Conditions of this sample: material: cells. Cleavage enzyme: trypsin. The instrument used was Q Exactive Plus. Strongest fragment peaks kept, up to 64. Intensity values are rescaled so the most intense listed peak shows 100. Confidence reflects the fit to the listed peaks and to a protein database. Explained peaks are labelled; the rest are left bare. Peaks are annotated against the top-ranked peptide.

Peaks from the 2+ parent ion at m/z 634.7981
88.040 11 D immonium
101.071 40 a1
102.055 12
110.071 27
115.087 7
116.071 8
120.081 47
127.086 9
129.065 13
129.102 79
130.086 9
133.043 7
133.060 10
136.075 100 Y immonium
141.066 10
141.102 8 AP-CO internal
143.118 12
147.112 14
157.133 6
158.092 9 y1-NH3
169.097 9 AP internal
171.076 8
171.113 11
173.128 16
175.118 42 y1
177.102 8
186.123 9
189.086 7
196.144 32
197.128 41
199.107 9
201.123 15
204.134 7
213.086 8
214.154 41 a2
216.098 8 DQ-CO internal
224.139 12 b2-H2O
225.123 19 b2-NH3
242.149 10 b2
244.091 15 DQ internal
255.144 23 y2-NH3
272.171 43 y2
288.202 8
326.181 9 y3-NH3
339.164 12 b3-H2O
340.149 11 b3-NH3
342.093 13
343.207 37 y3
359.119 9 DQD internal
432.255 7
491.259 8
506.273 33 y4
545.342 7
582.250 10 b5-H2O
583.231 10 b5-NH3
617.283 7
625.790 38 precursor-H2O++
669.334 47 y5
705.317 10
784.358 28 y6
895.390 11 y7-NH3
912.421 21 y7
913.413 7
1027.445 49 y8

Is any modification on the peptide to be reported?
No, nothing to report.

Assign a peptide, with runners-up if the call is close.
{"QLDQDYYAPR": "99%"}

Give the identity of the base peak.
It is Y immonium at m/z 136.075: the immonium ion of tyrosine.

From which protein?
Rubisco accumulation factor 1 C-terminal domain-containing protein (PTTT1_LOCUS26160, A0A8J9S6F2), residues 31 to 40.

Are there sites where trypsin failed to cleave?
It has none.

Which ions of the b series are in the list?
b2.